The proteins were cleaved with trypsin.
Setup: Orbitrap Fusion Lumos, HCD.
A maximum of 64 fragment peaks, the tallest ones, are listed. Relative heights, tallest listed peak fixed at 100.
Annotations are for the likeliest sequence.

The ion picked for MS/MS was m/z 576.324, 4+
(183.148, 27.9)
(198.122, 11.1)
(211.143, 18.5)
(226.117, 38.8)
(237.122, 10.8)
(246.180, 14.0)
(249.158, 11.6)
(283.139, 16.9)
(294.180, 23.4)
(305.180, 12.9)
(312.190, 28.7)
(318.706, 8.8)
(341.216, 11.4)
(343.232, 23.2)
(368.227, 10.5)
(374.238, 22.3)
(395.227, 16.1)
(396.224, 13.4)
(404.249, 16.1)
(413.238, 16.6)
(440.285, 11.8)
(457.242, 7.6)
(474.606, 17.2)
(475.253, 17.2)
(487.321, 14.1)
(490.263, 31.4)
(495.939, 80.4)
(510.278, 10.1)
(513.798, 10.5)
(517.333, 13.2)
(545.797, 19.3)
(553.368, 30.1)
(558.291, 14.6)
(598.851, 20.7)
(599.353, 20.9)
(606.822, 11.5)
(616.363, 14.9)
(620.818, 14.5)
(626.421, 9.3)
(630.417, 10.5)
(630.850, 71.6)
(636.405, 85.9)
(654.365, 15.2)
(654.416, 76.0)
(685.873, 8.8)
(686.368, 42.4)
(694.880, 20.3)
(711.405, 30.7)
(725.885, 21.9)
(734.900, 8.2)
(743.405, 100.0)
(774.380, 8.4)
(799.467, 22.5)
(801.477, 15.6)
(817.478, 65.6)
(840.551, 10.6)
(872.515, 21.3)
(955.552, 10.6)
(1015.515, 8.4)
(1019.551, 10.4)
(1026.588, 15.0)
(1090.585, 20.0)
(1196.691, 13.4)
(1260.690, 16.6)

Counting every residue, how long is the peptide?
Its length is 21 residues.

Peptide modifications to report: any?
Yes. Mods: oxidation on M13 and carbamidomethylation on K15.

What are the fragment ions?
{"y2 +VK": 246.180, "y4 +GA": 374.238, "y5 +I": 487.321, "y6 +E": 616.363, "y7 +K[Carbamidomethyl]": 801.477, "y8 +A": 872.515, "y9 +M[Oxidation]": 1019.551, "y9^2": 510.278, "y10 +A": 1090.585, "y10^2": 545.797, "y12 +GL": 1260.690, "y12^2": 630.850, "y13^2 +Q": 694.880, "y14^2 +P": 743.405, "y14^3": 495.939, "b3 +KLT": 343.232, "b4 +P": 440.285, "b5 +I": 553.368, "b6 +T": 654.416, "b7 +Y": 817.478, "b19^3": 686.368, "y9-64": 955.552, "y10-64": 1026.588, "y10-64^2": 513.798, "y12-64": 1196.691, "y12-64^2": 598.851, "y13-18^2": 685.873, "y14-64^2": 711.405, "b6-18": 636.405, "b6-18^2": 318.706, "b7-18": 799.467, "a6": 626.421, "internal PI-28": 183.148, "internal PQ-28": 198.122, "internal PI": 211.143, "internal PQ": 226.117, "internal PQG": 283.139, "internal LTP-18": 294.180, "internal LTP": 312.190, "internal IGAV": 341.216, "internal PQGL": 396.224, "internal TPIT": 413.238, "internal PITY": 475.253, "y12-64^2 iso1": 599.353}

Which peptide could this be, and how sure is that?
KLTPITYPQGLAM[Oxidation]AK[Carbamidomethyl]EIGAVK
Posterior probability: 90%

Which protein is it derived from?
Ras-related C3 botulinum toxin substrate 1 (Rac1, P63001), residues 133 to 153.

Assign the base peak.
m/z 743.405 represents y14^2, namely the last 14 residues (PQGLAMAKEIGAVK), charge 2+.